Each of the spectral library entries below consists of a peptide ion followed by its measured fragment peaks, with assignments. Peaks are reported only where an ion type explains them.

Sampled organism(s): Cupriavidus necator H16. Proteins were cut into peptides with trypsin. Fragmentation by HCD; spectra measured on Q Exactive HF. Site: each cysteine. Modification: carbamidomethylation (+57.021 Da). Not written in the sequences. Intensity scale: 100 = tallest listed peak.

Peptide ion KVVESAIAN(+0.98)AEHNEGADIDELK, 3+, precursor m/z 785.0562
> 1063.498(100) [y20^2]
> 949.442(66) [y18^2]
> 260.197(57) [y2]
> 778.347(55) [y14^2]
> 1103.521(54) [y10]
> 813.866(53) [y15^2]
> 779.384(48) [p-NH3^3]
> 1113.545(41) [y21^2 iso1]
> 1013.964(41) [y19^2]
> 720.833(41) [y13^2]
> 860.439(40) [y8]
> 620.794(36) [y11^2]
> 870.408(35) [y16^2]
> 617.351(35) [y5]
> 905.926(32) [y17^2]
> 1555.687(31) [y14]
> 228.171(29) [b2]
> 327.239(27) [b3]
> 727.435(27) [b7]
> 1113.034(26) [y21^2]
> 868.908(25) [b17^2]
> 982.962(25) [b19^2]
> 989.479(25) [y9]
> 1626.726(24) [y15]
> 1047.484(24) [b20^2]
> 389.239(23) [y3]
> 1240.582(23) [y11]
> 913.496(22) [b9]
> 614.349(20) [b6]
> 371.229(19) [y3-H2O]
> 747.367(18) [b14^2]
> 504.266(18) [y4]
> 1054.989(17) [y20-NH3^2]
> 625.822(16) [b12^2]
> 798.471(16) [b8]
> 1440.658(16) [y13]
> 1004.956(16) [y19-H2O^2]
> 387.188(15) [int. VESA]
> 682.844(14) [b13^2]
> 1369.627(14) [y12]
> 779.053(13) [p-H2O^3]
> 456.282(13) [b4]
> 732.377(13) [y6]
> 210.160(13) [b2-H2O]
> 211.144(12) [b2-NH3]
> 229.118(12) [int. VE]
> 309.228(12) [b3-H2O]
> 1054.493(10) [y20-H2O^2]
> 288.119(10) [int. ESA]
> 543.315(10) [b5]
> 685.313(8) [y12^2]
> 940.437(8) [y18-H2O^2]
> 200.176(7) [a2]
Confidence: confident

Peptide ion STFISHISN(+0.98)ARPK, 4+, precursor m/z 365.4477
> 120.081(100) [imm F]
> 673.363(53) [y6]
> 505.773(50) [y9^2]
> 225.098(44) [int. SH]
> 161.092(34) [a2]
> 233.165(32) [int. FI-CO]
> 471.303(29) [y4]
> 786.447(29) [y7]
> 338.182(27) [int. ISH]
> 562.315(26) [y10^2]
> 221.129(26) [int. TF-CO]
> 462.256(24) [y8^2]
> 236.156(24) [y4^2]
> 110.072(20) [imm H]
> 586.332(17) [y5]
> 189.087(16) [b2]
> 231.113(10) [int. TF-H2O]
> 320.172(9) [int. ISH-H2O]
> 337.518(9) [y9^3]
> 129.102(9) [y1-H2O]
> 147.113(8) [y1]
> 375.212(7) [y10^3]
> 223.155(7) [int. HI-CO]
> 251.151(6) [int. HI]
> 197.104(6) [int. SH-CO]
> 249.124(5) [int. TF]
> 424.236(5) [y11^3]
> 130.086(5) [y1-NH3]
> 496.768(4) [y9-H2O^2]
> 485.250(4) [int. FISH]
> 308.507(4) [y8^3]
> 261.160(4) [int. FI]
> 173.129(4) [int. IS-CO]
> 244.166(3) [y2]
> 171.076(3) [b2-H2O]
> 207.088(3) [int. SH-H2O]
> 201.124(3) [int. IS]
> 425.215(3) [int. SHIS]
Confidence: confident